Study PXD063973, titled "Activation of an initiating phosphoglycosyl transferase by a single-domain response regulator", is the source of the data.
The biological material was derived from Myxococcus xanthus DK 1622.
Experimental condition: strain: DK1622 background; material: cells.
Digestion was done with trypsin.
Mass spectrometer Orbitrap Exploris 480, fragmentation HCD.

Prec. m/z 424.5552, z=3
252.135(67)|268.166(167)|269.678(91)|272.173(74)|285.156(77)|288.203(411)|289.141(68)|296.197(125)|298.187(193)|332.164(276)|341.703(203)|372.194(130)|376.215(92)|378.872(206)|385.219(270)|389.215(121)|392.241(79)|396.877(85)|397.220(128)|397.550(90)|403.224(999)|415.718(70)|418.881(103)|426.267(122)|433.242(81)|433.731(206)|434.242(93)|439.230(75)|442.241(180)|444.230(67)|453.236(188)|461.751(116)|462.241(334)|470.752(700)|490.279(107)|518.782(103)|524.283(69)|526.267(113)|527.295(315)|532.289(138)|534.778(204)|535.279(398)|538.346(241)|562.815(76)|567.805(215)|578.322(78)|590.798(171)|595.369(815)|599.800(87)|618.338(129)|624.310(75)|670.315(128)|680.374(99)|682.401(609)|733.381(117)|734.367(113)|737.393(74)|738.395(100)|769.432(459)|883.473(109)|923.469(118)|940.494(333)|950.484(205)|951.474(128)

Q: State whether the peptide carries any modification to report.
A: The answer is yes: oxidation on M1.

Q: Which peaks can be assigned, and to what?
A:
288.203	y2
538.346	y4
269.678	y4^2
595.369	y5
298.187	y5^2
682.401	y6
341.703	y6^2
769.432	y7
385.219	y7^2
883.473	y8
442.241	y8^2
940.494	y9
470.752	y9^2
527.295	y10^2
562.815	y11^2
332.164	b3
376.215	y7-H2O^2
433.731	y8-NH3^2
923.469	y9-NH3
461.751	y9-H2O^2
462.241	y9-NH3^2
518.782	y10-NH3^2
268.166	b3-CH4SO
439.230	b5-CH4SO
670.315	b8-CH4SO
403.224	prec-CH4SO^3
418.881	prec-NH3^3
285.156	internal LGN

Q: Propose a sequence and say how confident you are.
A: M(ox)ALGNSSGLHLR
Confidence in the match: very strong, 99%
Close rivals: -